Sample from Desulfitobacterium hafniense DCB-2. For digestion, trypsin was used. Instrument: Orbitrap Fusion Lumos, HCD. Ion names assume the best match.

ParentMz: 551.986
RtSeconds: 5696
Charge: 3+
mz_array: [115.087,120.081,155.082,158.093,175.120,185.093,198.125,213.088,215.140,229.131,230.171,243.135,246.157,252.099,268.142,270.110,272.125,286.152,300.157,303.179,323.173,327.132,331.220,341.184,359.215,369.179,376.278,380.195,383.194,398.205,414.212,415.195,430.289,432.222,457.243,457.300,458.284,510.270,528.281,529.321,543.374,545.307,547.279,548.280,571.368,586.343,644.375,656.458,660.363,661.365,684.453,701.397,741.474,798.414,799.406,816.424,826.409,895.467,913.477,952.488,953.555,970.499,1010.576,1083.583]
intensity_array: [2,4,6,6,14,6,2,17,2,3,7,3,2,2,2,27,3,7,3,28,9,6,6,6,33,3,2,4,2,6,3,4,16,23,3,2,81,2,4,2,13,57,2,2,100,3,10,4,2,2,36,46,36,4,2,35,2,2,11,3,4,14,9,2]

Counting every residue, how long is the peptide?
Residue count: 14.

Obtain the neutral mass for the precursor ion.
(m/z − 1.00728) × 3 = 1652.936 Da.

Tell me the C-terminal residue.
Arginine (R)

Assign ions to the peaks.
* 175.120 = y1 +R
* 246.157 = y2 +A
* 303.179 = y3 +G
* 432.222 = y4 +E
* 545.307 = y5 +L
* 644.375 = y6 +V
* 701.397 = y7 +G
* 816.424 = y8 +D
* 913.477 = y9 +P
* 457.243 = y9²⁺
* 970.499 = y10 +G
* 1083.583 = y11 +L
* 359.215 = b1 +[+229.1629]-E
* 458.284 = b2 +V
* 571.368 = b3 +I
* 684.453 = b4 +L
* 741.474 = b5 +G
* 953.555 = b7 +PD
* 1010.576 = b8 +G
* 158.093 = y1-NH3
* 229.131 = y2-NH3
* 286.152 = y3-NH3
* 414.212 = y4-H2O
* 415.195 = y4-NH3
* 528.281 = y5-NH3
* 798.414 = y8-H2O
* 895.467 = y9-H2O
* 952.488 = y10-H2O
* 331.220 = a1
* 430.289 = a2
* 543.374 = a3
* 656.458 = a4
* 155.082 = GP internal
* 185.093 = PD-CO internal
* 213.088 = PD internal
* 215.140 = LE-CO internal
* 243.135 = LE internal
* 270.110 = GPD internal
* 272.125 = DGV internal
* 300.157 = LEG internal
* 327.132 = GPDG internal
* 369.179 = PDGV internal
* 383.194 = LGPD internal
* 230.171 = tag ion

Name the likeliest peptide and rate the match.
[+229.1629]-EVILGPDGVLEGAR
P(correct): 0.99

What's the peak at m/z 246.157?
m/z 246.157 is identified as y2, representing the last 2 residues (AR), charge 1+.

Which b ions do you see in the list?
b1, b2, b3, b4, b5, b7 and b8.

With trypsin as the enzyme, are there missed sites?
Zero.

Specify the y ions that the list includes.
y1, y2, y3, y4, y5, y6, y7, y8, y9, y10 and y11.